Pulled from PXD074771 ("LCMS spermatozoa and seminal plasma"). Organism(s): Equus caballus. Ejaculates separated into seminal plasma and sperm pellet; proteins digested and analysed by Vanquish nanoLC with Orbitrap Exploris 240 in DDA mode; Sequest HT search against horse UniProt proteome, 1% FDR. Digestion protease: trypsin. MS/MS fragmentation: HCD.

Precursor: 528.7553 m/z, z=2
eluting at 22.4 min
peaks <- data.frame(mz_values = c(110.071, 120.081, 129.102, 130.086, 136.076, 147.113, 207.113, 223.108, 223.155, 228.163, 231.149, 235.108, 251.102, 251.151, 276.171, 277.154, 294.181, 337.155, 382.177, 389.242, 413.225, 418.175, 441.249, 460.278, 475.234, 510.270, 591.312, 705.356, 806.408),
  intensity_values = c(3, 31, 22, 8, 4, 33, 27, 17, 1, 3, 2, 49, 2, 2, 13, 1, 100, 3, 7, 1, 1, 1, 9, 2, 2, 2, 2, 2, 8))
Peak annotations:
- 147.113: y1
- 129.102: y1-H2O
- 223.108: a2
- 806.408: y7
- 130.086: y1-NH3
- 136.076: imm Y
- 705.356: y6
- 251.102: b2
- 460.278: y4
- 591.312: y5
- 418.175: internal-TNMA
- 389.242: y3
Sequences that fit:
1. SYTNMALEK [99%]
Modifications: none
Precursor mass error: +0.3 ppm
Intensity explained: 29%
Backbone bonds with an ion: 6 of 8
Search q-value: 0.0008
Source protein: Solute carrier family 5 member 12 (SLC5A12, F7AKS1)
Organism: Equus caballus
Observed mass: 1055.496 Da
Order not fixed by the main ion series: S1-Y2, L7-E8